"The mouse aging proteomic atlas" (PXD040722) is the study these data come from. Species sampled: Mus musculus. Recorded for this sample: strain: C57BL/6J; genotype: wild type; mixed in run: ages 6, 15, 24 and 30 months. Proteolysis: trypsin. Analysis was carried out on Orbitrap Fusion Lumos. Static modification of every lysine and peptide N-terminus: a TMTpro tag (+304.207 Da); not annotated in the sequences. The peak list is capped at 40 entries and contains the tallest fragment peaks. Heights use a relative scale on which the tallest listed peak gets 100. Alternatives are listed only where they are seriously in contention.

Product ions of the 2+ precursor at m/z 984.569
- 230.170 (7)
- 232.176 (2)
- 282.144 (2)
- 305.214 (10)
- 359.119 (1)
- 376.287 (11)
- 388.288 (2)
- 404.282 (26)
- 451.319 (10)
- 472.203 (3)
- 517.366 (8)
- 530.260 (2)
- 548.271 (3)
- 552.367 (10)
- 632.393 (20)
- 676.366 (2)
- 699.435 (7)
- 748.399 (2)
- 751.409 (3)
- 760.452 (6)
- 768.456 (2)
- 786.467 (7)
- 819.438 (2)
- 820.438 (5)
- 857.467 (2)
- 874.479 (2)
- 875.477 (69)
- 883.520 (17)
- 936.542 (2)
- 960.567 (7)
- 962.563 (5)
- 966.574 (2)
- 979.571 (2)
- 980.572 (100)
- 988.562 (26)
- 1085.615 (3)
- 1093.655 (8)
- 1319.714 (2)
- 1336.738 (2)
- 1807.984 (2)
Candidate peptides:
1. VLDQDIPPSFTK 99%
Mods: only the fixed ones
Elemental formula: C78[13C]14H148N16[15N]4O26
Share of listed intensity explained: 90%
Bond coverage: 11 of 11
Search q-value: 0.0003
Protein match: Titin (Ttn, A2ASS6)
Species: Mus musculus
Marked peaks: {"y6": 980.572, "b5": 875.477, "b6": 988.562, "b1": 404.282, "b3": 632.393, "y5": 883.520, "a1": 376.287, "y2": 552.367, "y1": 451.319, "tag ion": 305.214, "b2": 517.366, "y7": 1093.655, "y4": 786.467, "a6": 960.567, "y3": 699.435, "b4": 760.452, "y6-H2O": 962.563, "b7": 1085.615, "LDQD internal": 472.203, "PPSFT internal": 530.260, "y9": 1336.738, "y9-NH3": 1319.714, "PPS internal": 282.144, "y4-H2O": 768.456, "b5-H2O": 857.467, "DQD internal": 359.119}